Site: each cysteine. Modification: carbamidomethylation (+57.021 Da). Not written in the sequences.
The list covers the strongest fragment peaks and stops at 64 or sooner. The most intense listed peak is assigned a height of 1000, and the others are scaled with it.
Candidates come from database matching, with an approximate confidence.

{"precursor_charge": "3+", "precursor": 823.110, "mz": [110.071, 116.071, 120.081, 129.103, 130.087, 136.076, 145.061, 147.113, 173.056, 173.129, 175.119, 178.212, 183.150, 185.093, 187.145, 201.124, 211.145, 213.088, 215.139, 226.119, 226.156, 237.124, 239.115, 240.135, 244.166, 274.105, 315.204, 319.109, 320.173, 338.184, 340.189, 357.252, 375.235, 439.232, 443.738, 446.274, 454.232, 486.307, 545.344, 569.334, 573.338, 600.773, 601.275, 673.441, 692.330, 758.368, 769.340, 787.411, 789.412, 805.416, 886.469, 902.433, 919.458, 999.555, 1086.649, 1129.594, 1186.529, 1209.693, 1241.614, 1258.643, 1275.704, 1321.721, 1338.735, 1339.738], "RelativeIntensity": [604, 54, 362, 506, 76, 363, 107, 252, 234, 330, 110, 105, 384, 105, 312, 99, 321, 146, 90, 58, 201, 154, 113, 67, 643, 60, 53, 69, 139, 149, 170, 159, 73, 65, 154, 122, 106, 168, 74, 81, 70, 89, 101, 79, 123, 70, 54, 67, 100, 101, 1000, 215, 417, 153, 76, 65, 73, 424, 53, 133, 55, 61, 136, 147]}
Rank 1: no peptide assigned

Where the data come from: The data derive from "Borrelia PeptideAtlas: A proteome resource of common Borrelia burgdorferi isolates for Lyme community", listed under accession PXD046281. Biological source: Borreliella burgdorferi. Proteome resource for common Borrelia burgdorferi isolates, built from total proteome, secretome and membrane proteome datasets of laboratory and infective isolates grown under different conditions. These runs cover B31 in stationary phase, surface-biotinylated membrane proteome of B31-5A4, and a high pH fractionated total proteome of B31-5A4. Recorded for this sample: run type: fraction series; strain: B31-5A4; extract: total proteome, high pH reversed-phase fractionation; fraction: fraction 2.